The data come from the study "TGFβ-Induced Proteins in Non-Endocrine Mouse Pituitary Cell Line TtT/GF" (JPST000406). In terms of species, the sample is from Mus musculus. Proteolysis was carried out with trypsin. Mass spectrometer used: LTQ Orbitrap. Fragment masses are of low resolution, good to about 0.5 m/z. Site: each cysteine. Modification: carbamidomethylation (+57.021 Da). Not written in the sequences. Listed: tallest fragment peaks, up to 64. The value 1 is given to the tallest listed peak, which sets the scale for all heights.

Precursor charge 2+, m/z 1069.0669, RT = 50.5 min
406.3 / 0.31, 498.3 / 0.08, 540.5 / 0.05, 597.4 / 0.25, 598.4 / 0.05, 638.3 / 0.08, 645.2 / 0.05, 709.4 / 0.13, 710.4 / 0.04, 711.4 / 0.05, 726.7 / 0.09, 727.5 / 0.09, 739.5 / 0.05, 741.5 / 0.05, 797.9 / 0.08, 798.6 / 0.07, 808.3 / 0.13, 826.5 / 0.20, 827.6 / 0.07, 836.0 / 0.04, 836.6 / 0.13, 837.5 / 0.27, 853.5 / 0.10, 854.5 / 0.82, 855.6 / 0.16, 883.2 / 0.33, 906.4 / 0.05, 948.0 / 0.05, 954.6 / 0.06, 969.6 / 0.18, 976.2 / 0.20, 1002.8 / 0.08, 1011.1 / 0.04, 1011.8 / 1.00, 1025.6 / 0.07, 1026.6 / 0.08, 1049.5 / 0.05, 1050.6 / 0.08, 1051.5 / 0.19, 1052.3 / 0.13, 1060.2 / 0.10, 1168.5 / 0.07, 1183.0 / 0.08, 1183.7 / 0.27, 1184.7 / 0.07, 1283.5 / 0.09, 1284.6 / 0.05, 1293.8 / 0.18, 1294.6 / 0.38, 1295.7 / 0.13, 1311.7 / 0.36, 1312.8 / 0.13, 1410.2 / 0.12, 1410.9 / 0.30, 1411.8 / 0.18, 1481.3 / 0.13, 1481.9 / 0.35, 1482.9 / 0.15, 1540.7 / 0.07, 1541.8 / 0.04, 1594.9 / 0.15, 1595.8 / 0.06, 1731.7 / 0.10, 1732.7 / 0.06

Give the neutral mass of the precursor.
It comes to 2136.119 Da, via (m/z − 1.00728) × 2.

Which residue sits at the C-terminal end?
Arginine (R)

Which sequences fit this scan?
DAGEGLLAVQITDQEGK[+6.0201]PQR[+6.0201] (99%)

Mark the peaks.
406.3	y3
540.5	y4
597.4	y5
598.4	y5 isotope
638.3	b7-H2O
709.4	b8-H2O or y6-NH3
726.7	y6
727.5	b8
741.5	y13²⁺
797.9	y14²⁺
798.6	a9
808.3	b9-H2O
826.5	b9
827.6	b9 isotope
836.6	y7-H2O
837.5	y7-NH3
854.5	y7
855.6	y7 isotope
883.2	y16²⁺
954.6	b10
969.6	y8
976.2	y18²⁺
1002.8	y19-H2O²⁺
1011.8	y19²⁺
1049.5	b11-H2O
1050.6	b11-NH3
1060.2	precursor-H2O²⁺
1183.7	y10
1184.7	y10 isotope
1293.8	y11-H2O
1311.7	y11
1312.8	y11 isotope
1410.9	y12
1481.9	y13
1482.9	y13 isotope
1540.7	b15
1541.8	b15 isotope
1594.9	y14
1595.8	y14 isotope

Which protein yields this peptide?
Filamin-B (Flnb, Q80X90), residues 1546 to 1565.